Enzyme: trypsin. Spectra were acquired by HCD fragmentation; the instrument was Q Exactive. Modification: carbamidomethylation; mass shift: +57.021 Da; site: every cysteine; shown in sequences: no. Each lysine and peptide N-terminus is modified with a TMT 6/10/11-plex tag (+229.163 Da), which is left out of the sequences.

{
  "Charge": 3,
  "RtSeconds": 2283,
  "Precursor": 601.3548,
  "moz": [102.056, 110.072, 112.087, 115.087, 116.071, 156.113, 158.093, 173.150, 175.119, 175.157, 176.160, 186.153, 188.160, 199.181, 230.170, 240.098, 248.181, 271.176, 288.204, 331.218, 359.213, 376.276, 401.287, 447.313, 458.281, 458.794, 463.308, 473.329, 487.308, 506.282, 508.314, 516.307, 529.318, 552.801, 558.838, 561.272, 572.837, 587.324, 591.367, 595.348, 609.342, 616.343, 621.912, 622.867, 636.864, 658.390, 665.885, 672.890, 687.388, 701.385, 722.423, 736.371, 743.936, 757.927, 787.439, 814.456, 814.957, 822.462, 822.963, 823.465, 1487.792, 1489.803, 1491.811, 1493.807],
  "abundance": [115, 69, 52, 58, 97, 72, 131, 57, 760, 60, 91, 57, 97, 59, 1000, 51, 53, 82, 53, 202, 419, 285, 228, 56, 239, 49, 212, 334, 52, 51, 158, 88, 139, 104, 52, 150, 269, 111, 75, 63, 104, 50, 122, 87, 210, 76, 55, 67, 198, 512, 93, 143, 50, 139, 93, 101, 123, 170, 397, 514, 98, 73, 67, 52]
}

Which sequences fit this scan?
#1 EVAEKEQELLR, 99%

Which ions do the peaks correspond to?
y1 +R 175.12, y2 +L 288.20, y3 +L 401.29, y5 +QE 658.39, y6 +E 787.44, y9^2 +AEK 672.89, y10^2 +V 722.42, b1 +E 359.21, b2 +V 458.28, b3 +A 529.32, b5^2 +EK 508.31, b6^2 +E 572.84, b7^2 +Q 636.86, b8^2 +E 701.39, b9^2 +L 757.93, y1-NH3 158.09, y2-NH3 271.18, a1 331.22, parent-H2O^3 595.35, int. EK 487.31, int. AEKE 687.39, E immonium 102.06, R-NH3 immonium 112.09, cleaved tag 230.17

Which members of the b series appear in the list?
b1, b2, b3, b5, b6, b7, b8 and b9.

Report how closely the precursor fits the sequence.
By calculation the m/z is 601.3523, which means an error of +4.1 ppm.

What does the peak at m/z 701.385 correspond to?
That's b8^2 at m/z 701.385, in other words the first 8 residues (EVAEKEQE), charge 2+.